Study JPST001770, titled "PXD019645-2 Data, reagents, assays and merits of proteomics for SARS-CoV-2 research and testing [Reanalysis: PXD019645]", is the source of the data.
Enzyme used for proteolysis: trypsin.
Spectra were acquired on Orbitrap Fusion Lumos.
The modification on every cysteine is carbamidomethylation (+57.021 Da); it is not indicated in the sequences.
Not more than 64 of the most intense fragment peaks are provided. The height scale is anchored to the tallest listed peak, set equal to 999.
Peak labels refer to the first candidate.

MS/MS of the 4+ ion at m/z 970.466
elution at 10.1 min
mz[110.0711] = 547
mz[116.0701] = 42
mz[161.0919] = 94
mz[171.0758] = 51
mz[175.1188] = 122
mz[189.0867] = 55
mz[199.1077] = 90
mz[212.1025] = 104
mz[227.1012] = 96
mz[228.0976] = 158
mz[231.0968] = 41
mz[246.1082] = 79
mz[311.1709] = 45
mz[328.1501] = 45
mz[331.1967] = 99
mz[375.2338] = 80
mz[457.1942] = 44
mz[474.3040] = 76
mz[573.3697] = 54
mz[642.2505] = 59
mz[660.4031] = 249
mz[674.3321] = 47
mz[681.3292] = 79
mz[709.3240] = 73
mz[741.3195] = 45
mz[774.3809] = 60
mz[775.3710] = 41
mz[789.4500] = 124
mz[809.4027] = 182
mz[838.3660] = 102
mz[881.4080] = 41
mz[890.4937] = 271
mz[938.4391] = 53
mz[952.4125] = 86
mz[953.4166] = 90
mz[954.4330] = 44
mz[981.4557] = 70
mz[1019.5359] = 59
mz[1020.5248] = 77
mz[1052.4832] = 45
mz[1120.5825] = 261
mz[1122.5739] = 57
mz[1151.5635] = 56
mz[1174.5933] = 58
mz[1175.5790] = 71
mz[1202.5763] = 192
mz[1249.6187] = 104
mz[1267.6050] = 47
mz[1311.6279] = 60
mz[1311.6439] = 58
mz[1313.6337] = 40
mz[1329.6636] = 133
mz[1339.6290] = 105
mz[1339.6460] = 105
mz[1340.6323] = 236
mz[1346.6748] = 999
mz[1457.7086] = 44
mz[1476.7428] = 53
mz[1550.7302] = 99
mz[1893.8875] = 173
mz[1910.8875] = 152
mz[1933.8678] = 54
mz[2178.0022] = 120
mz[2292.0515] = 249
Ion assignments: 110.0711 immonium H | 161.0919 a2 | 171.0758 b2-H2O | 175.1188 y1 | 189.0867 b2 | 199.1077 int. EP-CO | 212.1025 int. PN | 227.1012 int. EP | 228.0976 b3-H2O | 231.0968 int. ET | 246.1082 b3 | 311.1709 int. PNV | 328.1501 int. PET | 375.2338 y3 | 457.1942 int. EPET | 474.3040 y4 | 573.3697 y5 | 660.4031 y6 | 774.3809 b8 | 789.4500 y7 | 890.4937 y8 | 1019.5359 y9 | 1120.5825 y10 | 1202.5763 b12 | 1249.6187 y11 | 1311.6439 a13 | 1329.6636 y12-NH3 | 1339.6460 b13 | 1346.6748 y12 | 1457.7086 y13-H2O | 1550.7302 b15 | 1893.8875 b19-NH3 | 1910.8875 b19
Top candidate: TSGIGDSRPPSFHPNVSSSHENLEPETETESVVSLR
Certainty: confident
Share of listed intensity explained: 66%
Residues the ladder does not order: T1-S2, I4-R8, P9-F12, P14-N15, V16-S19, H20-E24, S34-L35